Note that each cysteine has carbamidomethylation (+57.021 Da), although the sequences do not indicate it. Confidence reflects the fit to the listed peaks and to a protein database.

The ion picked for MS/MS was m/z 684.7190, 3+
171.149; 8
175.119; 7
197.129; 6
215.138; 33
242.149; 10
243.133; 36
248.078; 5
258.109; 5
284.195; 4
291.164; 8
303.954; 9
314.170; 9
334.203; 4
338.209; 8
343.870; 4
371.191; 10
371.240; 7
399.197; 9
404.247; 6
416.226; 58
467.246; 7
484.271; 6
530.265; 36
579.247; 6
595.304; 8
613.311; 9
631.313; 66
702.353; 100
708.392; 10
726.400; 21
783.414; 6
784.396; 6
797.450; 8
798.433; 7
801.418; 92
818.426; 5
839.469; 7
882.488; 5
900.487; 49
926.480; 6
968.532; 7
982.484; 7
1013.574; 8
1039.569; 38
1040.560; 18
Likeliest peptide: EILEQLLEAIVVATNPSGR
Confidence: very strong
PTMs: none | Chemical formula: C90H154N24O30 | Theoretical neutral mass: 2051.1263 Da | Error: +4.3 ppm | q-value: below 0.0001 | Protein's organism: Homo sapiens | Measured neutral mass: 2051.135 Da | Order taken from the database: E1-I2, L3-Q5, L7-E8, P16-G18
Peak identities: 175.119 y1, 215.138 a2, 242.149 internal QL, 243.133 b2, 258.109 internal EQ, 284.195 internal AIV, 314.170 internal LEA, 338.209 b3-H2O, 371.191 internal LEQ, 399.197 y4-NH3, 416.226 y4, 467.246 b4-H2O, 530.265 y5, 595.304 b5-H2O, 613.311 b5, 631.313 y6, 702.353 y7, 708.392 b6-H2O, 726.400 b6, 783.414 y8-H2O, 784.396 y8-NH3, 801.418 y8, 882.488 y9-H2O, 900.487 y9, 968.532 b8, 1013.574 y10, 1039.569 b9

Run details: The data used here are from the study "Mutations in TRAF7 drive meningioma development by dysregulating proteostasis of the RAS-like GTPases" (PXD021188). The origin of the sample is Homo sapiens. Sample conditions: material: primary meningeal cells; extract: tryptic digest, total proteome. Enzymatic digestion was performed using trypsin. Analysis was carried out on Q Exactive HF.